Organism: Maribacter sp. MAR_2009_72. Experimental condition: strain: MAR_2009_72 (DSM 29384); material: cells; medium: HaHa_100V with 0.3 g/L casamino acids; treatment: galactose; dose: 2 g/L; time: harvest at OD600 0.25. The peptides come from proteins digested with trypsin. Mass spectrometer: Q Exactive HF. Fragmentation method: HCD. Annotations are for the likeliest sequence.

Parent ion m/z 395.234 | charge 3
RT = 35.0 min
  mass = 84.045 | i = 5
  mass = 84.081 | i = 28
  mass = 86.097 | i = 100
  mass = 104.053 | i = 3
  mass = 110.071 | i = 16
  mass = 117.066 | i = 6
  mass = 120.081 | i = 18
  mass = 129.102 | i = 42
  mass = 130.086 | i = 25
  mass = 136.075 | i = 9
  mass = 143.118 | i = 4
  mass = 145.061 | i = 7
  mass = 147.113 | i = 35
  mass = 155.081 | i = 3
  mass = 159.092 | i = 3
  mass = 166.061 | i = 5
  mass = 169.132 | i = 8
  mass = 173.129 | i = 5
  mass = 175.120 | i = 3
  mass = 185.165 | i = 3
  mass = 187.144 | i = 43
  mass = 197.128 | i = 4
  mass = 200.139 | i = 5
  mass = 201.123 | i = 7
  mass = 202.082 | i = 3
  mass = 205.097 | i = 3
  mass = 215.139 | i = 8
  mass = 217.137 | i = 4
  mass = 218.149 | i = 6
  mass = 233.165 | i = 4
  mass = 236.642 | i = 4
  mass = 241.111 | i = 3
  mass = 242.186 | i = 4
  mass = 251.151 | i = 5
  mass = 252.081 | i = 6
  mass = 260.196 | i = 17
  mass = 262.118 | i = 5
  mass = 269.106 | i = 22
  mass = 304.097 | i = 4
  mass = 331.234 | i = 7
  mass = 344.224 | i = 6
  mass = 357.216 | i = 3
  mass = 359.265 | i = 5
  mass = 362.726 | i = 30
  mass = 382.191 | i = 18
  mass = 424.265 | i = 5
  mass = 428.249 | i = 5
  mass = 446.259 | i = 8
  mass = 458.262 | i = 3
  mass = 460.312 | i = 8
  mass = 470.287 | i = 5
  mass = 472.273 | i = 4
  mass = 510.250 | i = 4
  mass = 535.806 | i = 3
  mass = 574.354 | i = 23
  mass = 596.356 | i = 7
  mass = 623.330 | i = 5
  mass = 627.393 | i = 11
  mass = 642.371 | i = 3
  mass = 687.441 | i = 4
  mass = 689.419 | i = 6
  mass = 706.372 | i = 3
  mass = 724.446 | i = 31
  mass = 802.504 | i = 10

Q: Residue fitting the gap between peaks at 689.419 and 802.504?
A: Difference 113.085, in line with leucine or isoleucine (L/I) (residue mass 113.084).

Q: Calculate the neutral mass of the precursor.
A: The expression (m/z − 1.00728) × 3 evaluates to 1182.680 Da.

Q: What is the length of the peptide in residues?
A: Residues: 11.

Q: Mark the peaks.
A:
immonium K-NH3: 84.081
immonium L/I: 86.097
immonium M: 104.053
immonium H: 110.071
y1-H2O: 129.102
y1-NH3: 130.086
y1: 147.113
a2: 217.137
y2-H2O: 242.186
y2: 260.196
y3: 359.265
b3: 382.191
y4: 460.312
y9 2+: 470.287
y10 2+: 535.806
b6: 623.330
y7: 689.419
b7-H2O: 706.372
y8: 802.504

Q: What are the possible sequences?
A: LMHLGATTVIK
How sure: 0.99

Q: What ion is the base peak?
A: The m/z 86.097 peak is immonium L/I, meaning the immonium ion of leucine or isoleucine.

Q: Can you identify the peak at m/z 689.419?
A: What appears at m/z 689.419 is y7, namely the last 7 residues (GATTVIK), charge 1+.

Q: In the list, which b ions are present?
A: b3 and b6.

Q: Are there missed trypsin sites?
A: Missed sites: 0.